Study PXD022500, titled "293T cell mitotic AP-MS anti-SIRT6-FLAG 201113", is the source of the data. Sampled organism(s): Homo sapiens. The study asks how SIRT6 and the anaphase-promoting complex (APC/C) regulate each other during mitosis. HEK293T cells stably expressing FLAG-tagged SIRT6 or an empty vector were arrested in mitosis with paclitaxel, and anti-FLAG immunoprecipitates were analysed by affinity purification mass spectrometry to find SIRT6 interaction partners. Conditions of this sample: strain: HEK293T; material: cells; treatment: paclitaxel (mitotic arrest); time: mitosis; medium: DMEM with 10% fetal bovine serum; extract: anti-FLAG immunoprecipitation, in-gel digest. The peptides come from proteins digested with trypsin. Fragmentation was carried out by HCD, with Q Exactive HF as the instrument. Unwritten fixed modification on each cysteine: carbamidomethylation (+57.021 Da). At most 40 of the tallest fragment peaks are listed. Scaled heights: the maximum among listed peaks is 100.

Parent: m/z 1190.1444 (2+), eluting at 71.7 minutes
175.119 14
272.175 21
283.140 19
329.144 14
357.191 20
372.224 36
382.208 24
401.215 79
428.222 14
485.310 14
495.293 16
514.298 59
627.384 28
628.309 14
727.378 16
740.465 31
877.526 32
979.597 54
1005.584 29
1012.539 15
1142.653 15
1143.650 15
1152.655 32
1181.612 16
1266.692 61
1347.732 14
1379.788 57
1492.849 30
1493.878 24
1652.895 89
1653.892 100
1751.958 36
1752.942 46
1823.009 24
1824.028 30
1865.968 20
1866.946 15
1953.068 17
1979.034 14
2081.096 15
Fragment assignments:
- 175.12: y1
- 401.22: y3
- 514.30: y4
- 627.38: y5
- 740.47: y6
- 877.53: y7
- 1005.58: y8
- 1152.66: y9
- 1266.69: y10
- 1379.79: y11
- 1492.85: y12
- 1652.90: y13
- 1751.96: y14
- 1823.01: y15
- 357.19: b3
- 628.31: b6
- 727.38: b7
- 1865.97: b16
- 1979.03: b17
- 272.18: a2
- 1181.61: precursor-NH3++
- 329.14: internal GAEA
- 1653.89: y13 M+1
Proposed peptide: WLGAEAVCIINFQHLILPER (0.90)
Molecular formula: C110H171N29O28S
Monoisotopic mass: 2378.2569 Da
Precursor mass error: +7.3 ppm
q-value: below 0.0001
Protein: Activating signal cointegrator 1 complex subunit 3 (ASCC3, Q8N3C0)
Order not fixed by the main ion series: W1-G3, A4-E5, P18-E19